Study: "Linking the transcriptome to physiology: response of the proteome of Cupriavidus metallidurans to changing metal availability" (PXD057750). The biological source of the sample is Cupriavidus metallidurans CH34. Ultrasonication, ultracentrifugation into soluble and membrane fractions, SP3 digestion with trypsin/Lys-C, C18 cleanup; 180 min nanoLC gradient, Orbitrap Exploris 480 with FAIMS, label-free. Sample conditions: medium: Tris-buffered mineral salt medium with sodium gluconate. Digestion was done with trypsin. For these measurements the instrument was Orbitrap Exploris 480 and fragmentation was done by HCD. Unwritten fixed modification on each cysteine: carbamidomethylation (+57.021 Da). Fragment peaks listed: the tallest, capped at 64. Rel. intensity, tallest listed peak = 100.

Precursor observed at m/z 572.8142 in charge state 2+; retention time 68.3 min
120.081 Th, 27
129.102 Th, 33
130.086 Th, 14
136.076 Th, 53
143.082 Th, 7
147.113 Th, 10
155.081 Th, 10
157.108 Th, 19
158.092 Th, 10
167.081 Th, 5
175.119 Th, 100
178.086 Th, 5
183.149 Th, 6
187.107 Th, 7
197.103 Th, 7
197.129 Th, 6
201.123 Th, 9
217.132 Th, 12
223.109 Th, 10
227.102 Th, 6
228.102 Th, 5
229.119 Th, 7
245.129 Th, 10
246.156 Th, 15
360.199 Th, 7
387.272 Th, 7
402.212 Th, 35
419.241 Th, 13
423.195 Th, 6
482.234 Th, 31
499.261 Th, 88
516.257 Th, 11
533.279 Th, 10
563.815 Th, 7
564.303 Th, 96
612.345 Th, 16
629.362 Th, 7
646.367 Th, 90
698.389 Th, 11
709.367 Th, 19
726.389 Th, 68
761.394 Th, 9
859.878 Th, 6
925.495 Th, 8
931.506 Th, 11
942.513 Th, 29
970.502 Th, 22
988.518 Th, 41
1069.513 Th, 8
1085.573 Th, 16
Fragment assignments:
175.119 y1
419.241 y3
533.279 y4
646.367 y5
761.394 y6
931.506 y8
988.518 y9
499.261 b5
612.345 b6
726.389 b7
970.502 b9
157.108 y1-H2O
158.092 y1-NH3
402.212 y3-NH3
516.257 y4-NH3
197.103 b2-NH3
482.234 b5-NH3
709.367 b7-NH3
698.389 a7
942.513 a9
563.815 prec-H2O²⁺
564.303 prec-NH3²⁺
201.123 int LD-CO
217.132 int PF-CO
229.119 int LD
245.129 int PF
120.081 Imm-F
First choice: RGGLDINPFR [99%]
Modified residues: none | Molecular formula: C50H81N17O14 | Error: -0.9 ppm | Intensity explained: 76% | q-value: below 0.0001 | Precursor neutral mass: 1143.614 Da | Order not fixed by the main ion series: G3-L4, P8-F9